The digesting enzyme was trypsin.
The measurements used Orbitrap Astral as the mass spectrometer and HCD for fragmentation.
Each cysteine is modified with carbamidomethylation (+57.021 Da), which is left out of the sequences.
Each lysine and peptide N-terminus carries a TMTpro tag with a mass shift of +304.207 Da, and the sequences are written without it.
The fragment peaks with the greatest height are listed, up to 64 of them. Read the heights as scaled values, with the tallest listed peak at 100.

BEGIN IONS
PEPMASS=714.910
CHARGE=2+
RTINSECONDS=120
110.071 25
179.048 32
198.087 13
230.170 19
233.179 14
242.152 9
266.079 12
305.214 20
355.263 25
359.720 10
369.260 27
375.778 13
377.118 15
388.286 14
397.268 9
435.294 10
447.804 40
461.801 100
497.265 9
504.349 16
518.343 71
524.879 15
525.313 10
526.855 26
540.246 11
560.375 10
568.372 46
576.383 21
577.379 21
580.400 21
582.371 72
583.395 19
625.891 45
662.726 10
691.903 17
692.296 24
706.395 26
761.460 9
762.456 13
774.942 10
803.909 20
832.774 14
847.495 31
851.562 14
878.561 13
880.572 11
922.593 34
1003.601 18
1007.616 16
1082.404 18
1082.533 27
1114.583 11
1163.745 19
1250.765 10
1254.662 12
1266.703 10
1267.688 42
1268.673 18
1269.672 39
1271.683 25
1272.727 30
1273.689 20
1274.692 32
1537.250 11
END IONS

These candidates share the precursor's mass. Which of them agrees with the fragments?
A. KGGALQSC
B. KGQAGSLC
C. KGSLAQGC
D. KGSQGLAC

Candidate A.

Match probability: 95%
Fragment matches: {"179.048": "y1", "266.079": "y2", "692.296": "y7", "851.562": "b3", "922.593": "b4", "461.801": "b4 2+", "518.343": "b5 2+", "1163.745": "b6", "582.371": "b6 2+", "1250.765": "b7", "625.891": "b7 2+", "377.118": "y3-NH3", "706.395": "parent-NH3 2+", "305.214": "cleaved tag"}